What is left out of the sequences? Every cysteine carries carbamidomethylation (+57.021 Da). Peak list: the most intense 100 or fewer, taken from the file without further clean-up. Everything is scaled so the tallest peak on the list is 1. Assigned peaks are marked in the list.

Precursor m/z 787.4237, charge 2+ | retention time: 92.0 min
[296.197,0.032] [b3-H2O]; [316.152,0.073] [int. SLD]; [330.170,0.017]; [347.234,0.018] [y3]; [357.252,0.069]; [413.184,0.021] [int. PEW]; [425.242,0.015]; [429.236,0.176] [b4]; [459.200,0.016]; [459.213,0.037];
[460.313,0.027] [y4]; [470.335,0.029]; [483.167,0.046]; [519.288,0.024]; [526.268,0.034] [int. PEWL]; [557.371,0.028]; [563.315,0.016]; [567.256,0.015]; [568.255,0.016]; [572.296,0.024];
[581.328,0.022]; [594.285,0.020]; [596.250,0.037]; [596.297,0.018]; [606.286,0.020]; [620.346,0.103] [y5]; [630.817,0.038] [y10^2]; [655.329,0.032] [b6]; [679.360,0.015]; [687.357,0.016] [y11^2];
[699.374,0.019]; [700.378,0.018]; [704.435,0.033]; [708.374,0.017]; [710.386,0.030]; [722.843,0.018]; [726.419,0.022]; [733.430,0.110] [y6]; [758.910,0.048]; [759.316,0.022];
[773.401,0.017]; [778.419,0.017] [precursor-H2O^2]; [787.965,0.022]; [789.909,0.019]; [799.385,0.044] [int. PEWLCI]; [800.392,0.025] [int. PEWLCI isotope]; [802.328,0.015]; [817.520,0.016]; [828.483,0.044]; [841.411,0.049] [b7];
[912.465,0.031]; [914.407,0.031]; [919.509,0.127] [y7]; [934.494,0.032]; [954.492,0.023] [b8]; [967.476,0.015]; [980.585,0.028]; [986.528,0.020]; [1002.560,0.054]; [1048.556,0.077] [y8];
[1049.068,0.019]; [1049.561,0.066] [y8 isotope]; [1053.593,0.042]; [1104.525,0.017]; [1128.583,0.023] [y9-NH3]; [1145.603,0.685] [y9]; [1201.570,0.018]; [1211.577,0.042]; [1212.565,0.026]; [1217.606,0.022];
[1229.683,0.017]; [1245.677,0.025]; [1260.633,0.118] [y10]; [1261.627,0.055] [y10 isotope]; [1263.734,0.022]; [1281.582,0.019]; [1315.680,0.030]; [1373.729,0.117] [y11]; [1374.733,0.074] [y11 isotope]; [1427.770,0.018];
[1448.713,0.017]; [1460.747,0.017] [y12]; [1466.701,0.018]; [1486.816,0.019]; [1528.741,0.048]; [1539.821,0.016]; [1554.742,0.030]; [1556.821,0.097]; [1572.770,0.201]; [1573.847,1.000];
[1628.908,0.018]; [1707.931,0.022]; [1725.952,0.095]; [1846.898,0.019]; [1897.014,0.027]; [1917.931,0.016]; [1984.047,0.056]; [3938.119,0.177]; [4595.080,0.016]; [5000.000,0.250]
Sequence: LSLDPEWLCILSK (very strong)
PTMs: only the fixed ones | Calculated monoisotopic mass: 1572.8222 Da | Mass error: +6.8 ppm | Bonds covered: 10 of 12 | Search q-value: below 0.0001 | Precursor neutral mass: 1572.833 Da | Residues whose order the peaks leave open: L11-K13

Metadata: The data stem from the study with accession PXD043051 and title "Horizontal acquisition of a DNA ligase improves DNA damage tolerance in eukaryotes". Source species: Adineta vaga. Recorded for this sample: material: whole animal soluble protein extract. Cleaved with trypsin. Data were collected on timsTOF Pro.